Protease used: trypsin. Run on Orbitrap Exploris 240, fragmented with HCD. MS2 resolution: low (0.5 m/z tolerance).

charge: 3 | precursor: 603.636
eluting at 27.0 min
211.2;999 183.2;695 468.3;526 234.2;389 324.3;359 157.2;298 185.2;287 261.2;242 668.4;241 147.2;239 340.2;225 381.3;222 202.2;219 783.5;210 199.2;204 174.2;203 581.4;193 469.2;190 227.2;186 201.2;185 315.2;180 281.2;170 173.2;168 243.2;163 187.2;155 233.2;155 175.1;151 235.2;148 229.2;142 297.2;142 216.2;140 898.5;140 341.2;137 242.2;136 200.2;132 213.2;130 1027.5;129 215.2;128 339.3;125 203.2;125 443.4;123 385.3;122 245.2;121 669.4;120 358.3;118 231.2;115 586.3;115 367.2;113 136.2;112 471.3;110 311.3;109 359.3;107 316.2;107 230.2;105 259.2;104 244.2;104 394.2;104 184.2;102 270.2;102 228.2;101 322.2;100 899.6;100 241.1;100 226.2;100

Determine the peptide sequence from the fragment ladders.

The neutral mass is 1807.886 Da for the 3+ precursor at m/z 603.636.

Take water plus a proton (19.018) as the start and read the y series from the C-terminus:
y1 147.2: +128.2 = K/Q
y2 234.2: +87.0 = S
y3 381.3: +147.1 = F
y4 468.3: +87.0 = S
y5 581.4: +113.1 = L/I
y6 668.4: +87.0 = S
y7 783.5: +115.1 = D
y8 898.5: +115.0 = D
y9 1027.5: +129.0 = E
Whole peptide (MH+) minus the last y ion: 781.4 = a gap, left open

b ions, from the N-terminus, starting at a proton (1.007):
b2 202.2: +201.2 = possibly N + S (order not shown)
b3 315.2: +113.0 = L/I
b4 443.4: +128.2 = K/Q

b 443.4 plus y 1027.5 differs from the neutral mass plus two protons by 339.0 = a gap, left open

That gives <gap 201.2>L(K/Q)<gap 339.0>EDDSLSFS(K/Q); these steps do not settle the rest. L = Leu or Ile.

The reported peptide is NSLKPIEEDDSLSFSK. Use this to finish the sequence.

201.2: NS, 201.075 by calculation
339.0: PIE, 339.179 by calculation
Total: 1807.884 Da calculated, 1807.886 Da from the precursor.

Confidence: 0.99
Peak assignments: 147.2 [y1], 234.2 [y2], 381.3 [y3], 468.3 [y4], 581.4 [y5], 668.4 [y6], 783.5 [y7], 898.5 [y8], 1027.5 [y9], 202.2 [b2], 315.2 [b3], 443.4 [b4], 216.2 [y2-H2O], 297.2 [b3-H2O], 174.2 [a2], 469.2 [y4 iso1], 669.4 [y6 iso1], 899.6 [y8 iso1]